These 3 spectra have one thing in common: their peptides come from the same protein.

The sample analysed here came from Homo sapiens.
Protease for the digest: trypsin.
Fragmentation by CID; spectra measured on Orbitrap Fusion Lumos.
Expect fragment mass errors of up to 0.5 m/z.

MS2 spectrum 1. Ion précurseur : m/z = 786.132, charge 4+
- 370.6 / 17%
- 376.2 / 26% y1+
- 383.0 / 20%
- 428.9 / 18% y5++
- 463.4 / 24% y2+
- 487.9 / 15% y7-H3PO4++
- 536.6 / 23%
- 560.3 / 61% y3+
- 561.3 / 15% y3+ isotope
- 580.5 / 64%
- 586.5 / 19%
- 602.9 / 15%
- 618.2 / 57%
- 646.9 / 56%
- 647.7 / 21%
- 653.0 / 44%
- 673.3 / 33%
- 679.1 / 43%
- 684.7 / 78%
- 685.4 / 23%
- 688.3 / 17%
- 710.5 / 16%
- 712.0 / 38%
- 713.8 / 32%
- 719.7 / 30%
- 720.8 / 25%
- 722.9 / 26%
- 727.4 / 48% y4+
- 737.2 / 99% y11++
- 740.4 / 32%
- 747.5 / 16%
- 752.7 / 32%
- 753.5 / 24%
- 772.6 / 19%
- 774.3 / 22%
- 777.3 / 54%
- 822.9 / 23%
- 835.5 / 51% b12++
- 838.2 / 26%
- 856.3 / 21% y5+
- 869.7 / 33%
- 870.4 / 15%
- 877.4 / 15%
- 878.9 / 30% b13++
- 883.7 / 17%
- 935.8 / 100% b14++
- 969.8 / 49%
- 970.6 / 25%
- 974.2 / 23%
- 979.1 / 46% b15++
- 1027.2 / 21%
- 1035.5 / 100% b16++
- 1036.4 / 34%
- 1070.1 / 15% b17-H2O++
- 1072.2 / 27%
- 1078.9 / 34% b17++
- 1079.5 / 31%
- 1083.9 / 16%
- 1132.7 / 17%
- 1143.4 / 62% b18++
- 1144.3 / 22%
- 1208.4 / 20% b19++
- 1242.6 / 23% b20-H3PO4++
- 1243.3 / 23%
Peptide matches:
  (+229.16)-DRWPEVSPEDTQSLSLSEES(+79.97)PSK(+229.16), probability 98%

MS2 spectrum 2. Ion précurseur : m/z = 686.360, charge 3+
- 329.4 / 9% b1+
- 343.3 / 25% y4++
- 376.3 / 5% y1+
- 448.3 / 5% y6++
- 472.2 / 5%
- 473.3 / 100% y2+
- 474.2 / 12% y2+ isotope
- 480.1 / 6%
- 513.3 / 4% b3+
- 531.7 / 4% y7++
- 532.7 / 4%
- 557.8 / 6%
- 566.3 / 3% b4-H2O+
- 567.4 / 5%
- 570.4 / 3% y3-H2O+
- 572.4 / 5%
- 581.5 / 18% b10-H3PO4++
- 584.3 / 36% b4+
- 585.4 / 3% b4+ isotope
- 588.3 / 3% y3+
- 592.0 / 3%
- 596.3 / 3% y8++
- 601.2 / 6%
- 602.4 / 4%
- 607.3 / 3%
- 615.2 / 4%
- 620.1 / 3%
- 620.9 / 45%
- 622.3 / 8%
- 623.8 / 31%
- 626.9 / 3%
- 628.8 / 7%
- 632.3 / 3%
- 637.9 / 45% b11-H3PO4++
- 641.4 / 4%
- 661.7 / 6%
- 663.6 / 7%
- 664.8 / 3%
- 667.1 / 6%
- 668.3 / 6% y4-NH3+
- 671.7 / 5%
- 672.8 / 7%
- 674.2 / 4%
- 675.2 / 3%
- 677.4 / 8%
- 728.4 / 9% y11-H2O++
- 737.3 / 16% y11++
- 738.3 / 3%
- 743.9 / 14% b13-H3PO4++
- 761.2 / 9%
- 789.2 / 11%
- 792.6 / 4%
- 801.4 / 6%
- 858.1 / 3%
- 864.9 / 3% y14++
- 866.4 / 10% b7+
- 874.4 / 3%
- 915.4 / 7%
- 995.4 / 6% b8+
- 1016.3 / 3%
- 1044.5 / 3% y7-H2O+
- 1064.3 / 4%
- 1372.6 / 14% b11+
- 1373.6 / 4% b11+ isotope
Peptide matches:
  (+229.16)-VPSAPGQES(+79.97)PIPDPK(+229.16), probability 99%

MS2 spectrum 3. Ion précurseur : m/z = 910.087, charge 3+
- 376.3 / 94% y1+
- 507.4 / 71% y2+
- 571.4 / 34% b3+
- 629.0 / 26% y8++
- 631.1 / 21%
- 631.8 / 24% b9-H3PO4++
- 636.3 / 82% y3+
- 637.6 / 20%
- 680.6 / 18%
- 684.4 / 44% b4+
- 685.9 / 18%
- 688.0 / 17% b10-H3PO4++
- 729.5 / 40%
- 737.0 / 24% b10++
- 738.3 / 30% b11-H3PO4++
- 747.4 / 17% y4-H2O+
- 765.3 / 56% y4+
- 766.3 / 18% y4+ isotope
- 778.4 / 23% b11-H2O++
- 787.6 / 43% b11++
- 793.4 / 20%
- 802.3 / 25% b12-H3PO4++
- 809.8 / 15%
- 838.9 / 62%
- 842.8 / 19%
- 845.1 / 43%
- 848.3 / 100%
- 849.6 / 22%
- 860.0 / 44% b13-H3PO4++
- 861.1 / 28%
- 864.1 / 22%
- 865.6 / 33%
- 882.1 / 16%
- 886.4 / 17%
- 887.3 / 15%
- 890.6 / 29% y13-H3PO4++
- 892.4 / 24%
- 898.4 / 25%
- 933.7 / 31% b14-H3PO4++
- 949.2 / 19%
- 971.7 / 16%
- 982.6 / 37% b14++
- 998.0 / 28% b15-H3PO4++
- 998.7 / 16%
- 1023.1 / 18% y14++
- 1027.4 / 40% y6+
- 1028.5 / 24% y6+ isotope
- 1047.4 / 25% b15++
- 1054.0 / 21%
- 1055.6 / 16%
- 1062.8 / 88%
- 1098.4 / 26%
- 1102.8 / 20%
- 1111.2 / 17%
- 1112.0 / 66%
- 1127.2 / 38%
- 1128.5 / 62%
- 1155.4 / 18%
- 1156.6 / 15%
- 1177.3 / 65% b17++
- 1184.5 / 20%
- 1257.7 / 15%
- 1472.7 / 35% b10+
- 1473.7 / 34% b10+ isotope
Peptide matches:
  (+229.16)-ELVLS(+79.97)S(+79.97)PEDLTQDFEEMK(+229.16), probability 99%

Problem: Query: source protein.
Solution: Microtubule-associated protein 1A (MAP1A, P78559).